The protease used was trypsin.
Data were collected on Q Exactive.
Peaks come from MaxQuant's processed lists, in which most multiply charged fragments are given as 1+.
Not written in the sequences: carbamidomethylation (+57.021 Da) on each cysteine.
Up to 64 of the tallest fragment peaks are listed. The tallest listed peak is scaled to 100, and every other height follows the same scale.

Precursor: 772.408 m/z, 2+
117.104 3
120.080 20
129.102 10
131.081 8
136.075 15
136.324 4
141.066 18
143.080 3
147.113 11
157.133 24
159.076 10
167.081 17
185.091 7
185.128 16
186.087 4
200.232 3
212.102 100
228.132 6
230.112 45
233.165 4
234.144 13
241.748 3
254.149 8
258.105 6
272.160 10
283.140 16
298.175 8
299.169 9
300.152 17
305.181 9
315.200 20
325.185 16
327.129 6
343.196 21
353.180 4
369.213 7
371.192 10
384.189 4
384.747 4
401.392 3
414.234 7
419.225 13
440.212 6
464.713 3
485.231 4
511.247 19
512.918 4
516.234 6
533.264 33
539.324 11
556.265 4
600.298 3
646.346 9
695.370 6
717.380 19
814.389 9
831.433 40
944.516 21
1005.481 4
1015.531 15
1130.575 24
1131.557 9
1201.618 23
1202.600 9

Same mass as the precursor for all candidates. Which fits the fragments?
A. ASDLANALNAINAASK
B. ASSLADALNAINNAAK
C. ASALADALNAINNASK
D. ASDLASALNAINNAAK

The answer is C.

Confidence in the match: almost certain
Peak annotations: 129.102 (y1-H2O); 131.081 (a2); 141.066 (b2-H2O); 147.113 (y1); 157.133 (internal-AL-CO); 159.076 (b2); 185.128 (internal-AL); 186.087 (internal-NA); 212.102 (b3-H2O); 228.132 (internal-LN); 230.112 (b3); 234.144 (y2); 254.149 (internal-SAL-H2O); 258.105 (internal-ADA); 272.160 (internal-SAL); 299.169 (internal-ALN); 300.152 (internal-LAD); 305.181 (y3); 315.200 (a4); 325.185 (b4-H2O); 343.196 (b4); 371.192 (internal-ALAD); 414.234 (b5); 419.225 (y4); 511.247 (b6-H2O); 516.234 (y5-NH3); 533.264 (y5); 600.298 (b7); 646.346 (y6); 695.370 (b8-H2O); 717.380 (y7); 814.389 (y8-NH3); 831.433 (y8); 944.516 (y9); 1130.575 (y11); 1201.618 (y12)